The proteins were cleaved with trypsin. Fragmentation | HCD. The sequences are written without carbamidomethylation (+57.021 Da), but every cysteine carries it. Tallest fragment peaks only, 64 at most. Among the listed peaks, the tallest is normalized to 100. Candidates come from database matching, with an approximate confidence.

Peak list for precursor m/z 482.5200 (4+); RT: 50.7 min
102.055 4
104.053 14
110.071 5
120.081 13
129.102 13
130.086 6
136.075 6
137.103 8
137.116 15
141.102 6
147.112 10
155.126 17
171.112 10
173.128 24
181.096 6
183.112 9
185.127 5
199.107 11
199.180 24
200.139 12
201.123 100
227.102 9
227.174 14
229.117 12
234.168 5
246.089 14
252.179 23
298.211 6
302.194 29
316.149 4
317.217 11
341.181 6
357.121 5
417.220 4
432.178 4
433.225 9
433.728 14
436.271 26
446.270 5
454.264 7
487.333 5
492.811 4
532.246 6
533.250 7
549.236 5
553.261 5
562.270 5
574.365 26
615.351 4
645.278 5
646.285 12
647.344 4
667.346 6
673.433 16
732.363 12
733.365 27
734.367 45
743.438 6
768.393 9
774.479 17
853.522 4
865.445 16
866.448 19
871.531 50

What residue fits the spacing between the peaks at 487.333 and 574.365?
For a gap of 87.032, the match is serine (S), with residue mass 87.032.

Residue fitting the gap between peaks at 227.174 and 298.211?
The step is 71.037; alanine (A) has residue mass 71.037 and matches it.

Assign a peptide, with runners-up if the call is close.
IIASSPEMNLPTVSALRK, 99%

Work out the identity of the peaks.
102.055 Imm-E, 104.053 Imm-M, 129.102 y1-H2O, 130.086 y1-NH3, 147.112 y1, 199.180 a2, 200.139 y3-NH3^2+, 227.174 b2, 298.211 b3, 436.271 y8^2+, 454.264 b5-H2O, 487.333 y4, 492.811 y9^2+, 574.365 y5, 615.351 y11^2+, 673.433 y6, 774.479 y7, 853.522 y8-H2O, 871.531 y8

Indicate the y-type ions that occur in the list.
y1, y4, y5, y6, y7, y8, y9 and y11.

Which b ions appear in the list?
b2 and b3.

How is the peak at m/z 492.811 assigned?
mz=492.811; ion=y9^2+; description=the last 9 residues (LPTVSALRK), charge 2+